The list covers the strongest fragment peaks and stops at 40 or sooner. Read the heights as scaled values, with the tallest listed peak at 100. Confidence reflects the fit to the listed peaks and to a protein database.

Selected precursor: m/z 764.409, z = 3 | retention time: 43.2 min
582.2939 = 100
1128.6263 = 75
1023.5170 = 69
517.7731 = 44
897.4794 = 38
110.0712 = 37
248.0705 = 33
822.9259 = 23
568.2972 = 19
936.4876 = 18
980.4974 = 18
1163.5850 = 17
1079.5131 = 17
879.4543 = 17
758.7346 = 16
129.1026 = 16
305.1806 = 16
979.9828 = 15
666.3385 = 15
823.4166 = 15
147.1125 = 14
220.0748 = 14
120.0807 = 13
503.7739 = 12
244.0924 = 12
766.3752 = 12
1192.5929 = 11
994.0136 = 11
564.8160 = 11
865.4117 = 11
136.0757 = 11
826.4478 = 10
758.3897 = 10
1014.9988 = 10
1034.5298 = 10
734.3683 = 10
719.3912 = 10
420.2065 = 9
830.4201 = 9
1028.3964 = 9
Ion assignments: 147.11 (y1 +K) | 305.18 (y3 +TG) | 420.21 (y4 +D) | 719.39 (y7 +SVL) | 1128.63 (y11) | 564.82 (y11 2+) | 826.45 (b7) | 897.48 (b8 +A) | 1034.53 (b9 +H) | 517.77 (b9 2+) | 1163.59 (b10 +E) | 582.29 (b10 2+) | 666.34 (b12 2+ +PA) | 830.42 (b15 2+ +IQS) | 936.49 (b17 2+ +VL) | 994.01 (b18 2+ +D) | 129.10 (y1-H2O) | 879.45 (b8-H2O) | 758.39 (precursor-H2O 3+) | 758.73 (precursor-NH3 3+) | 110.07 (imm(H))
Top hit: [+57.0215]-RLEAELGAHEPAIQSVLDTGK
Est. probability: 0.25
Runners-up: RLEAE[+57.0215]LGAHEPAIQSVLDTGK (prob. 0.15); RLE[+57.0215]AELGAHEPAIQSVLDTGK (prob. 0.10)
Same sequence; the site is what is uncertain.
Observed mass: 2290.205 Da

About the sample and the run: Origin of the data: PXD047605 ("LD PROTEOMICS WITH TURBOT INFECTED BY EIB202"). Sample source (organism): Scophthalmus maximus. Recorded for this sample: material: liver lipid droplets; time: 48 hours post-injection; treatment: PBS injection (control). Protease used: trypsin. Instrument = Q Exactive HF; fragmentation = HCD.